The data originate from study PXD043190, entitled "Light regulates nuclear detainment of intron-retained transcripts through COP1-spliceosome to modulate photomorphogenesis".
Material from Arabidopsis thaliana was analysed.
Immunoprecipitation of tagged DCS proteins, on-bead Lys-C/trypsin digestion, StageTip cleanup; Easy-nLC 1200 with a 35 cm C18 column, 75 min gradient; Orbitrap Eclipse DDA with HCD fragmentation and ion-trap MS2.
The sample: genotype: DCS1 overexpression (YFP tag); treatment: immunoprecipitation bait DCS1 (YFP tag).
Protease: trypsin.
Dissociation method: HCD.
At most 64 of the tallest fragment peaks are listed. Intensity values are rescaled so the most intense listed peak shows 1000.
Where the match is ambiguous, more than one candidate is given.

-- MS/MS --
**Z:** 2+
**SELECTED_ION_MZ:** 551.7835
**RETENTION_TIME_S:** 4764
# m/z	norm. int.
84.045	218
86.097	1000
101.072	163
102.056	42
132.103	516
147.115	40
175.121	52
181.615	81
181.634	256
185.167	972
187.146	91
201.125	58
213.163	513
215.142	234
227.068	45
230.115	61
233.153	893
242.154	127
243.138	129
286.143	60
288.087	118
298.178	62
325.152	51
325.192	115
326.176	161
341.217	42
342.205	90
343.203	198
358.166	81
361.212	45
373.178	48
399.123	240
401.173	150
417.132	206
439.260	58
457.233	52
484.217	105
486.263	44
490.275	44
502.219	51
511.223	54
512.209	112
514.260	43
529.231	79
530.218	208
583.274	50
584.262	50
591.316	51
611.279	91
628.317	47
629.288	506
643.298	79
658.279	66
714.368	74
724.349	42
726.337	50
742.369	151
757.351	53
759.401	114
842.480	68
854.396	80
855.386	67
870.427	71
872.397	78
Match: VLEDGDLQTL
Confidence: near certain
Alternatives: none found
Elemental formula: C47H79N11O19; Precursor error: -2.6 ppm; Intensity explained: 70%; Bonds covered: 8 of 9; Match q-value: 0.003
Fragment matches:
- E-H2O immonium, 84.05
- L/I immonium, 86.10
- Q immonium, 101.07
- E immonium, 102.06
- y1, 132.10
- a2, 185.17
- b2, 213.16
- y2-H2O, 215.14
- int(QT), 230.12
- y2, 233.15
- int(LQ), 242.15
- int(LE), 243.14
- int(GDL), 286.14
- int(DGD), 288.09
- b3, 342.21
- y3-H2O, 343.20
- int(LED), 358.17
- y3, 361.21
- int(DGDL), 401.17
- int(EDGD), 417.13
- b4, 457.23
- a5, 486.26
- b5, 514.26
- b6-H2O, 611.28
- b6, 629.29
- b7-H2O, 724.35
- b7, 742.37
- b8, 870.43
- y8-H2O, 872.40